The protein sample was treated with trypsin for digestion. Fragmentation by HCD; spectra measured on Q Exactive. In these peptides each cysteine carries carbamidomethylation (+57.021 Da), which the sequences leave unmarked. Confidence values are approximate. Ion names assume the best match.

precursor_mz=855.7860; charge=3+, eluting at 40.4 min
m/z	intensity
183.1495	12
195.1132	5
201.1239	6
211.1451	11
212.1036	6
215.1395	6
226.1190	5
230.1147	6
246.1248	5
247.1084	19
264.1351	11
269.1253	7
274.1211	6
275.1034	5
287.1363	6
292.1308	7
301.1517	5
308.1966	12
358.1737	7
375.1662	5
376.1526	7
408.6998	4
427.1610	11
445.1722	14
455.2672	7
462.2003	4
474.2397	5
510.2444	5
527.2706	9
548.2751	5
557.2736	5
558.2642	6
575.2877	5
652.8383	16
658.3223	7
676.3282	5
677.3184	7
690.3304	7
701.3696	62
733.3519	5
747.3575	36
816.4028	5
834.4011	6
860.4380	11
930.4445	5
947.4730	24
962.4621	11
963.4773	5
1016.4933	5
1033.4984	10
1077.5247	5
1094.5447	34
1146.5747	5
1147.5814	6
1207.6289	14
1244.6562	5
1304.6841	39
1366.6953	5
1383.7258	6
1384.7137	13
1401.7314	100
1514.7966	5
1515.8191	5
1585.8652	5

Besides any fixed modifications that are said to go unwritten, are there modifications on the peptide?
No.

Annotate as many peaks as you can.
y4+: 527.2706
y4++: 264.1351
y5+ +Y: 690.3304
y6+ +G: 747.3575
y7+ +L: 860.4380
y8+ +S: 947.4730
y8++: 474.2397
y9+ +F: 1094.5447
y10+ +L: 1207.6289
y11+ +P: 1304.6841
y11++: 652.8383
y12+ +P: 1401.7314
y12++: 701.3696
y13+ +L: 1514.7966
y14+ +A: 1585.8652
b2+ +QY: 292.1308
y4-NH3+: 510.2444
y8-NH3+: 930.4445
y9-NH3+: 1077.5247
y12-H2O+: 1383.7258
y12-NH3+: 1384.7137
b2-H2O+: 274.1211
b2-NH3+: 275.1034
b3-H2O+: 375.1662
b3-NH3+: 376.1526
b4-H2O+: 462.2003
b5-H2O+: 575.2877
b6-H2O+: 676.3282
b6-NH3+: 677.3184
b7-H2O+: 733.3519
b8-H2O+: 834.4011
b9-H2O+: 962.4621
b10-H2O+: 1033.4984
b11-H2O+: 1146.5747
b11-NH3+: 1147.5814
LP-CO internal: 183.1495
PP internal: 195.1132
SL internal: 201.1239
LP internal: 211.1451
TQ-H2O internal: 212.1036
LT internal: 215.1395
TQ internal: 230.1147
GTQ-H2O internal: 269.1253
GTQ internal: 287.1363
TQA internal: 301.1517
LPP internal: 308.1966
GTQA internal: 358.1737
PPLF internal: 455.2672

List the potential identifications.
QYTSLTGTQALPPLFSLGYHQSR (confidence 99%)

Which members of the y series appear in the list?
y4, y5, y6, y7, y8, y9, y10, y11, y12, y13 and y14.

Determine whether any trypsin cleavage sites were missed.
Zero.

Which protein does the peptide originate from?
Neutral alpha-glucosidase AB (GANAB, H0V1E2, Cavia porcellus), residues 397 to 419.